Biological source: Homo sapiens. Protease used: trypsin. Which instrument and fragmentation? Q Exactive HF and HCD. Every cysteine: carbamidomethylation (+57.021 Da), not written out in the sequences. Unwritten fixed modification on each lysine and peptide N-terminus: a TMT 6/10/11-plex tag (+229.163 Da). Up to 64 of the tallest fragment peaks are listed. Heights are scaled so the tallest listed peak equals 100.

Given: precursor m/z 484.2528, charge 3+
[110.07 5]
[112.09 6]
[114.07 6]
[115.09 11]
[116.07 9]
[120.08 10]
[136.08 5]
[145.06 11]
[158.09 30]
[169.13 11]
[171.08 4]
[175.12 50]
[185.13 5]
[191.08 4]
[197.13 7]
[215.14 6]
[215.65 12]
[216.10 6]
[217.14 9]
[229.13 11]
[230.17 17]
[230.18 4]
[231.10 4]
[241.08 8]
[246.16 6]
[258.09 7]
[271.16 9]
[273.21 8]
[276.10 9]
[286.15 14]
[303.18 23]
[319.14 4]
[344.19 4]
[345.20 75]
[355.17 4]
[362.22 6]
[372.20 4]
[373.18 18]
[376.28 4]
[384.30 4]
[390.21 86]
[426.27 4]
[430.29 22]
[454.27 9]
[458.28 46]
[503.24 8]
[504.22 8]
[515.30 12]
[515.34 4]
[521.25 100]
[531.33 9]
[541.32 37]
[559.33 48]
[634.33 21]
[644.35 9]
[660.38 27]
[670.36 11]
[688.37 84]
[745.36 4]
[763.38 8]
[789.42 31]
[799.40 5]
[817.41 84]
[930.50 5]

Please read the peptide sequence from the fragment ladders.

Precursor record: m/z 484.2528 | charge 3+ | neutral mass 1449.737 Da.

The y ions, taken from the C-terminus, build up from water plus a proton (19.018):
y1 175.12: +156.10 = R
y2 246.16: +71.04 = A
y3 303.18: +57.02 = G
y4 390.21: +87.03 = S
y5 521.25: +131.04 = M
y6 634.33: +113.08 = L/I
y7 763.38: +129.05 = E
Interval from the last y ion to the full peptide (MH+): 687.36 = a gap (residues unknown)

We read the b series from the N-terminus, starting from a proton (1.007):
b1 345.20: +344.19 = D with the terminal +229.16
b2 458.28: +113.08 = L/I
b3 559.33: +101.05 = T
b4 688.37: +129.04 = E
b5 817.41: +129.04 = E
b6 930.50: +113.09 = L/I

Peptide match DITEEIMSGAR; calc. mass 1449.734 Da. Caveat: nothing in these steps tells L from I.

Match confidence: almost certain, 99%
Labelled peaks:
* 521.25 = y5
* 390.21 = y4
* 688.37 = b4
* 817.41 = b5
* 345.20 = b1
* 175.12 = y1
* 559.33 = b3
* 458.28 = b2
* 541.32 = b3-18
* 789.42 = a5
* 158.09 = y1-17
* 660.38 = a4
* 303.18 = y3
* 430.29 = a2
* 634.33 = y6
* 373.18 = y4-17
* 230.17 = intact tag
* 286.15 = y3-17
* 229.13 = y2-17
* 670.36 = b4-18
* 145.06 = int SG
* 276.10 = int MSG
* 531.33 = a3
* 763.38 = y7
* 504.22 = y5-17
* 503.24 = y5-18
* 258.09 = int MSG-18
* 197.13 = int IT-18
* 112.09 = imm. R-17
* 216.10 = int SGA
* 215.14 = int IT
* 246.16 = y2
* 930.50 = b6
* 799.40 = b5-18
* 745.36 = y7-18
* 231.10 = int TE
* 372.20 = y4-18